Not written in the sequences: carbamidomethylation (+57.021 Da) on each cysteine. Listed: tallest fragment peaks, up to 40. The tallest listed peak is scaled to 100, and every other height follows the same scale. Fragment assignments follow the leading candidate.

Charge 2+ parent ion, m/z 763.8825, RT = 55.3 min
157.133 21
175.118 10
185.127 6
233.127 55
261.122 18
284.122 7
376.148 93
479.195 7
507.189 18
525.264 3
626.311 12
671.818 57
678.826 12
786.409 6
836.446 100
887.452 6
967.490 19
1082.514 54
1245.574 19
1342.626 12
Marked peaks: y8 = 836.446, int. PYD = 376.148, y12^2+ = 671.818, int. PY-CO = 233.127, y10 = 1082.514, a2 = 157.133, y11 = 1245.574, y9 = 967.490, int. PYDM = 507.189, int. PY = 261.122, y6 = 626.311, y12 = 1342.626, b2 = 185.127, y5 = 525.264
Top hit: AIPYDMPITGYGTK - confident, 99%
PTMs: none
Chemical formula: C70H107N15O21S
Backbone bonds with an ion: 7 of 13
Precursor neutral mass: 1525.750 Da
Residues whose order the peaks leave open: A1-I2, P7-I8, G10-K14

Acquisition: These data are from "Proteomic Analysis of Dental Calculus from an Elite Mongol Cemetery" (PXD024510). The sample: organism: Homo sapiens; material: dental calculus (archaeological); extract: SP3 protein extraction, trypsin digest. The digest was prepared with trypsin. Instrument: Q Exactive.